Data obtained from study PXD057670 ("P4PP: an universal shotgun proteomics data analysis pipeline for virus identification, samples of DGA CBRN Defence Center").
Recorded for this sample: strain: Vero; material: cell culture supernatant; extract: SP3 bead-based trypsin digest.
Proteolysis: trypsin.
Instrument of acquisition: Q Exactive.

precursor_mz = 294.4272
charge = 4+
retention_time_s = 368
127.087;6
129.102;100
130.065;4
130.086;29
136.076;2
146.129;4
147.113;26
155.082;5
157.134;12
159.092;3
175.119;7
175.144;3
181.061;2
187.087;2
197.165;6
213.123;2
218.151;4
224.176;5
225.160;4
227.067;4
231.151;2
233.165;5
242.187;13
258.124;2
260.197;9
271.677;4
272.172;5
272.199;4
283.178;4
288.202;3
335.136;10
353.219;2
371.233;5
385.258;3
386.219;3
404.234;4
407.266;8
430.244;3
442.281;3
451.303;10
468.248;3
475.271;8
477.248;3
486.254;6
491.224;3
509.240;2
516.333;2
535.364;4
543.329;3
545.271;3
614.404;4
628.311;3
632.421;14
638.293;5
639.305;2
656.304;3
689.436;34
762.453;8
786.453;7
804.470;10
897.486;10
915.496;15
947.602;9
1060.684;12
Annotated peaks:
int. GP-CO	127.087
y1-H2O	129.102
y1-NH3	130.086
y1	147.113
int. GP	155.082
b2-H2O	224.176
b2-NH3	225.160
b2	242.187
y2	260.197
int. GPK	283.178
b3-H2O	353.219
b3	371.233
y3	407.266
int. GPKF	430.244
b4-H2O	468.248
b4	486.254
y4	535.364
y5	632.421
y6	689.436
y7-H2O	786.453
y7	804.470
b8-H2O	897.486
b8	915.496
Leading candidate: KLEDGPKFLK
Probability: 99%
Next best: none
PTMs: none
Formula: C55H91N13O15
Theoretical neutral mass: 1173.6758 Da
Precursor error: +3.3 ppm
Matched intensity: 64%
Bond coverage: 8 of 9
Measured neutral mass: 1173.680 Da